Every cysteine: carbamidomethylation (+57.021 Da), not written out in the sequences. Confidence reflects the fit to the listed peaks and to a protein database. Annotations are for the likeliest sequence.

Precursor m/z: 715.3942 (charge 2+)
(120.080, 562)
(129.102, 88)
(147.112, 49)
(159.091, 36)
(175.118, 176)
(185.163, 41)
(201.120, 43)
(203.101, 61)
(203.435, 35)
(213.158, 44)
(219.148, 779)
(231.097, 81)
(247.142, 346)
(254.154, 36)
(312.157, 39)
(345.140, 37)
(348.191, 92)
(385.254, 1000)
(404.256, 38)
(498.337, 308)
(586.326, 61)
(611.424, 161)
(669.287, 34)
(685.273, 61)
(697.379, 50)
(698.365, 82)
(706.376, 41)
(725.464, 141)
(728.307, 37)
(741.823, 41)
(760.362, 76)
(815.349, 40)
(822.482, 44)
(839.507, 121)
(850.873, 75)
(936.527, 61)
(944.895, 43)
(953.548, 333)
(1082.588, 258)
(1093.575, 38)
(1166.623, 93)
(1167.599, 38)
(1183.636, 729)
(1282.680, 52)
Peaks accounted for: [(175.12, "y1"), (385.25, "y3"), (498.34, "y4"), (611.42, "y5"), (725.46, "y6"), (839.51, "y7"), (953.55, "y8"), (1082.59, "y9"), (1183.64, "y10"), (247.14, "b2"), (348.19, "b3"), (822.48, "y7-NH3"), (936.53, "y8-NH3"), (219.15, "a2"), (201.12, "internal-VT"), (203.10, "internal-TE-CO"), (231.10, "internal-TE"), (345.14, "internal-TEN"), (120.08, "immonium F")]
ID: FVTENNNLLPLR
Confidence: 0.99
Intensity explained: 81%; Cleavages seen: 9 of 11; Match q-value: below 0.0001; Protein: NEDD8-activating enzyme E1 regulatory subunit (ula-1, Q18217)

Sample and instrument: Sample from Caenorhabditis elegans. Protease: trypsin. The fragmentation method was HCD, and the measurements were made on Orbitrap Exploris 480.